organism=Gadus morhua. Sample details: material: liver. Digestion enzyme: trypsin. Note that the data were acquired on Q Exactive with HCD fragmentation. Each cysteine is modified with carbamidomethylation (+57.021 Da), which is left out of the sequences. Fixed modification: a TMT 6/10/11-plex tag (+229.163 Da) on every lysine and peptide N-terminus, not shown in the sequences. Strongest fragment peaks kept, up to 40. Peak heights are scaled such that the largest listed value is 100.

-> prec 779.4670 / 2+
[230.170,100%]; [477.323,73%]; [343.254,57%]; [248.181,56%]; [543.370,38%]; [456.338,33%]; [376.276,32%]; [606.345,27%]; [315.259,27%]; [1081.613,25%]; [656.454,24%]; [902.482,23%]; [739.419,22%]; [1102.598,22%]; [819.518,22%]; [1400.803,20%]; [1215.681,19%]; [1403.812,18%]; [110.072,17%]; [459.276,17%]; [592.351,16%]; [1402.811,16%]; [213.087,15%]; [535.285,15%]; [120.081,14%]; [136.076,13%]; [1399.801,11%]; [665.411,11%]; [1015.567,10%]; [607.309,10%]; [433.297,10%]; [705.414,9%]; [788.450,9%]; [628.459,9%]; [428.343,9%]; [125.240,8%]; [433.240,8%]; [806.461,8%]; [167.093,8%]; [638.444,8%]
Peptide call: LISLYFDTK (0.99)
PTMs: only the fixed ones
Elemental formula: C69[13C]8H122N12[15N]2O19
Theoretical neutral mass: 1556.9220 Da
Precursor error: -1.6 ppm
Explained intensity: 67%
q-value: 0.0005
Observed mass: 1556.919 Da
What each peak is: 230.170 = tag ion | 477.323 = y2 | 343.254 = b1 | 543.370 = b3 | 456.338 = b2 | 376.276 = y1 | 315.259 = a1 | 1081.613 = b7 | 656.454 = b4 | 902.482 = y5 | 739.419 = y4 | 1102.598 = y7 | 819.518 = b5 | 1215.681 = y8 | 592.351 = y3 | 120.081 = imm(F) | 136.076 = imm(Y) | 1015.567 = y6 | 628.459 = a4 | 428.343 = a2 | 638.444 = b4-H2O